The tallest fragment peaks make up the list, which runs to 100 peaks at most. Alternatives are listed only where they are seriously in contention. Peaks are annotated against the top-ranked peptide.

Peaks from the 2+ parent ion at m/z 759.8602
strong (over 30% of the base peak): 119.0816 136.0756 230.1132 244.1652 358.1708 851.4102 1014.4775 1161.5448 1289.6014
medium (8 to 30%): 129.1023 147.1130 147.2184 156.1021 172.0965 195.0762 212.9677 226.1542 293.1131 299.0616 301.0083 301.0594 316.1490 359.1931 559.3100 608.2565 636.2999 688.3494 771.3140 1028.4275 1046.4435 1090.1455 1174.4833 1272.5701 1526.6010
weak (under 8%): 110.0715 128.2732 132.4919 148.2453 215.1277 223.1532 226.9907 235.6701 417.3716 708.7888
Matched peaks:
- 147.1130: y1
- 244.1652: y2
- 359.1931: y3
- 559.3100: y4
- 688.3494: y5
- 851.4102: y6
- 1014.4775: y7
- 1161.5448: y8
- 1289.6014: y9
- 230.1132: b2
- 358.1708: b3
- 129.1023: y1-H2O
- 226.1542: y2-H2O
- 1272.5701: y9-NH3
- 636.2999: y9-H2O²⁺
- 293.1131: YE internal
- 316.1490: K[+72.0211]D internal
- 608.2565: YEK[+72.0211]D internal
- 136.0756: imm Y
Candidates, best first: {"TQQFYYEK[+72.0211]DPK": "90%"}
Theoretical neutral mass: 1517.7038 Da | Explained intensity: 69% | Cleavages seen: 9 of 10 | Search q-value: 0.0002 | Neutral mass: 1517.706 Da

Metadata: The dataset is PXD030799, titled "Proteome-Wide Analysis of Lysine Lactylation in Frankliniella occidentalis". Source species: Frankliniella sp. BIOUG14947-G11. The sample: material: whole insect; extract: anti-lactyllysine immunoaffinity enrichment. Proteolysis was carried out with trypsin. Fragmentation by HCD; spectra measured on Q Exactive HF.